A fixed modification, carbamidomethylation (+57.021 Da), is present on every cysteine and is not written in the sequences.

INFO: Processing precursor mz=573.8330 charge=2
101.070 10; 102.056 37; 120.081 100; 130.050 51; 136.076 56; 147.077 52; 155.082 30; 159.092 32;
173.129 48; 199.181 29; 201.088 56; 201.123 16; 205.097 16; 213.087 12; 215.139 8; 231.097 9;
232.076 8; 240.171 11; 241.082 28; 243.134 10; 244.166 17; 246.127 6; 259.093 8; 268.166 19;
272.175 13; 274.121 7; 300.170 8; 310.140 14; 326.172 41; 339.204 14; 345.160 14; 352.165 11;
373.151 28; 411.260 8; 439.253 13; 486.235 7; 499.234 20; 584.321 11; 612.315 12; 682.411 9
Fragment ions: 244.166 is y2, 682.411 is y6, 205.097 is b2, 352.165 is b3, 120.081 is immonium F
Candidate peptides: {"FGFLPLDIPK": "90%"}
Modifications: none; Molecular formula: C58H87N11O13; Calculated monoisotopic mass: 1145.6485 Da; Precursor error: +2.6 ppm; Intensity explained: 17%; Cleavages seen: 4 of 9; Measured neutral mass: 1145.651 Da

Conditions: Conditions of this sample: organism: Treponema pedis; material: cell pellet. The digesting enzyme was trypsin. These spectra were measured on Q Exactive.